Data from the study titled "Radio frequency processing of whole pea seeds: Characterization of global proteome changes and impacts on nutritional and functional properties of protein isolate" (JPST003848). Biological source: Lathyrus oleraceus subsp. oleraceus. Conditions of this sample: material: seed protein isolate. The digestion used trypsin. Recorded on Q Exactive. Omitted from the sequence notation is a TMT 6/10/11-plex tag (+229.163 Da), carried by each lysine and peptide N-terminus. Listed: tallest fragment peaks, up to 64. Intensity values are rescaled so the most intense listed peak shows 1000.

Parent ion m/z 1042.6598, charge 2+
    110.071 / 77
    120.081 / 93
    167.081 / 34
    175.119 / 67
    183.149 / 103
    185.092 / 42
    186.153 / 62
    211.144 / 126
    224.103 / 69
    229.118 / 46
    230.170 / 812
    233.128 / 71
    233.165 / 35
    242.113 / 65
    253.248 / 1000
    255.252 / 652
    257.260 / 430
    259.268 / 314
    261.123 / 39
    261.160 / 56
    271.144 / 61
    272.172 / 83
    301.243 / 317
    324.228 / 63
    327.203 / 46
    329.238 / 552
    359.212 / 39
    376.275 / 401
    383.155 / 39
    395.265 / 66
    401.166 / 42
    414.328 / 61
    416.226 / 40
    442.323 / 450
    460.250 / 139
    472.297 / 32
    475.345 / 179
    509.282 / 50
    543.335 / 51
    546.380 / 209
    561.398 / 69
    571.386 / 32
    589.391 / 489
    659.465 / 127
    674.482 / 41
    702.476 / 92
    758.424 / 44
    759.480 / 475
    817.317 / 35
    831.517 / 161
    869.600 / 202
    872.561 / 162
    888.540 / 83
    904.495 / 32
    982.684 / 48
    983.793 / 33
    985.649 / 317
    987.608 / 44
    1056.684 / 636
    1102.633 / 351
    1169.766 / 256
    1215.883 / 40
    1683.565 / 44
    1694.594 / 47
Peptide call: VIFIEGVDIPIIAVK [confident, 99%]
Error: -0.6 ppm
Share of listed intensity explained: 45%
Cleavages seen: 13 of 14
Protein's organism: Pisum sativum
Observed mass: 2083.305 Da
Order taken from the database: P10-I11
Annotated peaks:
    110.071 / 77 ?
    120.081 / 93 immonium F
    167.081 / 34 ?
    175.119 / 67 ?
    183.149 / 103 ?
    185.092 / 42 ?
    186.153 / 62 ?
    211.144 / 126 ?
    224.103 / 69 ?
    229.118 / 46 ?
    230.170 / 812 cleaved tag
    233.128 / 71 ?
    233.165 / 35 ?
    242.113 / 65 ?
    253.248 / 1000 ?
    255.252 / 652 ?
    257.260 / 430 ?
    259.268 / 314 ?
    261.123 / 39 ?
    261.160 / 56 ?
    271.144 / 61 ?
    272.172 / 83 ?
    301.243 / 317 a1
    324.228 / 63 IPI internal
    327.203 / 46 ?
    329.238 / 552 b1
    359.212 / 39 ?
    376.275 / 401 y1
    383.155 / 39 ?
    395.265 / 66 PIIA internal
    401.166 / 42 EGVD internal
    414.328 / 61 a2
    416.226 / 40 ?
    442.323 / 450 b2
    460.250 / 139 ?
    472.297 / 32 ?
    475.345 / 179 y2
    509.282 / 50 ?
    543.335 / 51 ?
    546.380 / 209 y3
    561.398 / 69 a3
    571.386 / 32 b3-H2O
    589.391 / 489 b3
    659.465 / 127 y4
    674.482 / 41 a4
    702.476 / 92 b4
    758.424 / 44 ?
    759.480 / 475 ?
    817.317 / 35 ?
    831.517 / 161 b5
    869.600 / 202 y6
    872.561 / 162 ?
    888.540 / 83 b6
    904.495 / 32 ?
    982.684 / 48 y7
    983.793 / 33 ?
    985.649 / 317 ?
    987.608 / 44 b7
    1056.684 / 636 ?
    1102.633 / 351 b8
    1169.766 / 256 ?
    1215.883 / 40 ?
    1683.565 / 44 ?
    1694.594 / 47 ?